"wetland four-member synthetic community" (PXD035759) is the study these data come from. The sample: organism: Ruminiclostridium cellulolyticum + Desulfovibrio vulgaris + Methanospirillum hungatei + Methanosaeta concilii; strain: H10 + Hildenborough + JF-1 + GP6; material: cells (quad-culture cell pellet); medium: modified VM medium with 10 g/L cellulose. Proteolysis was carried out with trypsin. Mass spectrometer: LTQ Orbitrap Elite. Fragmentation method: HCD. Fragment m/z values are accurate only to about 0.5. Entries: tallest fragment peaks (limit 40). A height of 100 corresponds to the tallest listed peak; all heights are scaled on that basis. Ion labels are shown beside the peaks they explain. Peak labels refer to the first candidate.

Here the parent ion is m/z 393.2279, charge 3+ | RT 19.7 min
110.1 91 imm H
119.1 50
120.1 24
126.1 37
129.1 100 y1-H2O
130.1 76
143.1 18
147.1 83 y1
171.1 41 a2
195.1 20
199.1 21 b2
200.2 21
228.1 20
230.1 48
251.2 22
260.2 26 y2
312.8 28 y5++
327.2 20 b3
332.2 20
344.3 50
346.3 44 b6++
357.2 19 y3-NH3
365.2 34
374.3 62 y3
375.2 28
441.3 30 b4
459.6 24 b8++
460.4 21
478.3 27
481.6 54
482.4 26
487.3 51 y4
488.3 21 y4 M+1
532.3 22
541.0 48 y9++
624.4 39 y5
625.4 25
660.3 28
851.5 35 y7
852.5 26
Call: PTQNLHINLK (99%)
Mods: none; Formula: C52H88N16O15; Monoisotopic mass: 1176.6615 Da; Bond coverage: 9 of 9; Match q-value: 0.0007; Observed mass: 1176.662 Da